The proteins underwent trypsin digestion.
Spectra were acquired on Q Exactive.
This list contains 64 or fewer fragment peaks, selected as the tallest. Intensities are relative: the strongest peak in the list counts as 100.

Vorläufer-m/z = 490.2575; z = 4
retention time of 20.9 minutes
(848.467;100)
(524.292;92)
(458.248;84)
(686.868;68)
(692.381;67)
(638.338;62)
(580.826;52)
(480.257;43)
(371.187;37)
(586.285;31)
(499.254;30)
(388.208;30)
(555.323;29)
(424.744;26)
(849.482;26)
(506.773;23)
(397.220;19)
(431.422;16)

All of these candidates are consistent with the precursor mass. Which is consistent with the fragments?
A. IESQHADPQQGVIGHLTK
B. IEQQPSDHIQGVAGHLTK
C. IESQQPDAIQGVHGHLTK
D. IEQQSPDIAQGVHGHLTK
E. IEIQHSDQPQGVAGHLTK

Answer: D (IEQQSPDIAQGVHGHLTK).

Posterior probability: 99%
Matched peaks: 555.323 y5, 692.381 y6, 848.467 y8, 424.744 y8^2, 524.292 y10^2, 580.826 y11^2, 638.338 y12^2, 686.868 y13^2, 458.248 y13^3, 371.187 b3, 499.254 b4, 586.285 b5, 480.257 y9-NH3^2